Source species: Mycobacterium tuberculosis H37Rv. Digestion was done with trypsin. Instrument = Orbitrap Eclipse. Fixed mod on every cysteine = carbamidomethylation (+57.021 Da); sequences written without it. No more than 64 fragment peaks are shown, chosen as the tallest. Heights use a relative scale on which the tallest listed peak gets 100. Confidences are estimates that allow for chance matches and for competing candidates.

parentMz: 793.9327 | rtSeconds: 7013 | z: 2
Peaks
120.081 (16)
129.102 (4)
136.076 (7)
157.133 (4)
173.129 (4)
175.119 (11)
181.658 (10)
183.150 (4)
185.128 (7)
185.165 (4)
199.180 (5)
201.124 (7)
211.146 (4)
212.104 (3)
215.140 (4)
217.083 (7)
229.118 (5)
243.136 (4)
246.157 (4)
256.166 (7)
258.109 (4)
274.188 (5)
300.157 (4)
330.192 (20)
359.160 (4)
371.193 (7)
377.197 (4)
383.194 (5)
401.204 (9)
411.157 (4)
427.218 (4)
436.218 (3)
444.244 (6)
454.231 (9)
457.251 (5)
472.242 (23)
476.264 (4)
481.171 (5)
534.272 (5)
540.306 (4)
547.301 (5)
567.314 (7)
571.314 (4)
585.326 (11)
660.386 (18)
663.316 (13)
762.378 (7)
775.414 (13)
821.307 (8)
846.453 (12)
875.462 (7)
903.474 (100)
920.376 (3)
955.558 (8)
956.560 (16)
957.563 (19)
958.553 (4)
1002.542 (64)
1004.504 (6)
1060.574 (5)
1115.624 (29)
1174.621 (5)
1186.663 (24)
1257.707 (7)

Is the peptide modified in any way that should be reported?
No, none.

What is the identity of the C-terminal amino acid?
Arginine, written R.

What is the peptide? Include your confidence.
TDLAALVGADLAVMAR
Certainty: near certain

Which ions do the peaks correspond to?
157.133 -> int(LA-CO), 175.119 -> y1, 185.128 -> int(LA), 201.124 -> int(DL-CO), 217.083 -> b2, 229.118 -> int(DL), 246.157 -> y2, 256.166 -> int(LAA), 300.157 -> int(DLA), 371.193 -> int(DLAA), 377.197 -> y3, 383.194 -> b4-H2O, 401.204 -> b4, 444.244 -> a5, 454.231 -> b5-H2O, 472.242 -> b5, 476.264 -> y4, 547.301 -> y5, 567.314 -> b6-H2O, 585.326 -> b6, 660.386 -> y6, 775.414 -> y7, 846.453 -> y8, 903.474 -> y9, 1002.542 -> y10, 1115.624 -> y11, 1186.663 -> y12, 1257.707 -> y13

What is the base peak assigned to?
The ion y9 accounts for m/z 903.474: the last 9 residues (GADLAVMAR), charge 1+.

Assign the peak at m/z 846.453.
That's y8 at m/z 846.453, in other words the last 8 residues (ADLAVMAR), charge 1+.

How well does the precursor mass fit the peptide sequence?
A theoretical m/z of 793.9322 puts the error at +0.7 ppm.

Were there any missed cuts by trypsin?
Missed cleavages: none.